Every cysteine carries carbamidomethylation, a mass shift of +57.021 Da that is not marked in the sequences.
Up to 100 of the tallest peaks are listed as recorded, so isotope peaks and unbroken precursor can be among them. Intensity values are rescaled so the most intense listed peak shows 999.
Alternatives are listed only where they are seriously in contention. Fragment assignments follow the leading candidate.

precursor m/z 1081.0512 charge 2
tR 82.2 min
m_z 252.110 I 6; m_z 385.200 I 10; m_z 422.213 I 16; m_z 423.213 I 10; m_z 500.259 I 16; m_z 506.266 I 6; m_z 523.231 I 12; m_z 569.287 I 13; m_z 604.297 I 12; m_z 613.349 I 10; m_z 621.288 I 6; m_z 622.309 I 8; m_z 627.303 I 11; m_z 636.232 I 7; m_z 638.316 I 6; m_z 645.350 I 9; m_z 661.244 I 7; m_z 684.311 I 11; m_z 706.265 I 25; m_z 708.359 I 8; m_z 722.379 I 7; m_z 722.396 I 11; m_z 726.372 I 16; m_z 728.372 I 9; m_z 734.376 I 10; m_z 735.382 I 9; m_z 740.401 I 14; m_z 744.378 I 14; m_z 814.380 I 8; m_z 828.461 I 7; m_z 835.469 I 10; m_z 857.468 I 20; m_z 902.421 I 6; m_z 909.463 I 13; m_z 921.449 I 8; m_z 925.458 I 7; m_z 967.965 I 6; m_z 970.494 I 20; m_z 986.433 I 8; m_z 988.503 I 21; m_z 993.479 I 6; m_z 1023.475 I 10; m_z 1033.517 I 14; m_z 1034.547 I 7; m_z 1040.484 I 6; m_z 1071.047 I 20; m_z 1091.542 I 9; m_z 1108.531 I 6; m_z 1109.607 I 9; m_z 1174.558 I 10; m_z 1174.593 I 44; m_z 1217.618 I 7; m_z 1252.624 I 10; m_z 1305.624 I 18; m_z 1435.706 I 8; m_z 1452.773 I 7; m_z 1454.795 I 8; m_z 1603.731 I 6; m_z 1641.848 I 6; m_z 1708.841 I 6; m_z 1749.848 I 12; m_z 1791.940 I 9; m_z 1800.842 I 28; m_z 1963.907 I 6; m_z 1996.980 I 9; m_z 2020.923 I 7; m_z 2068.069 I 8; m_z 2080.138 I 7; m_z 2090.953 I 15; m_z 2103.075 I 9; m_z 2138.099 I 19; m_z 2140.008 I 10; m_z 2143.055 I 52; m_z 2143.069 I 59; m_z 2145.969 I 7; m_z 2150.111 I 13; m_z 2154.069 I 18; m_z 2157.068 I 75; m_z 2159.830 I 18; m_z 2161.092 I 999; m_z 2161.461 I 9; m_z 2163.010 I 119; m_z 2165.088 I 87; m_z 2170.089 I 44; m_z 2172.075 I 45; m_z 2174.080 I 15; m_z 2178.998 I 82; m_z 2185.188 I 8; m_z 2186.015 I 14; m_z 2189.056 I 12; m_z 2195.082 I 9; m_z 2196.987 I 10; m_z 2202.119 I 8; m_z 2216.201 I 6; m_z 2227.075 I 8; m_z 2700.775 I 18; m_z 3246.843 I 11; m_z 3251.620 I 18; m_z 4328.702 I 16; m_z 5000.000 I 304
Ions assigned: 252.110 = b2, 422.213 = b4, 423.213 = b4 M+1, 569.287 = b5, 645.350 = y5, 684.311 = b6, 814.380 = b14-H2O++, 909.463 = y7, 925.458 = b8, 1040.484 = b9, 1252.624 = b11, 2161.092 = precursor
Peptide call: HNAVFDQLDLVTYEEVIR
Conf.: 60%
Observed mass: 2160.088 Da

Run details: The sample was obtained from Adineta vaga. Sample conditions: material: whole animal soluble protein extract. enzyme=trypsin. Instrument = timsTOF Pro.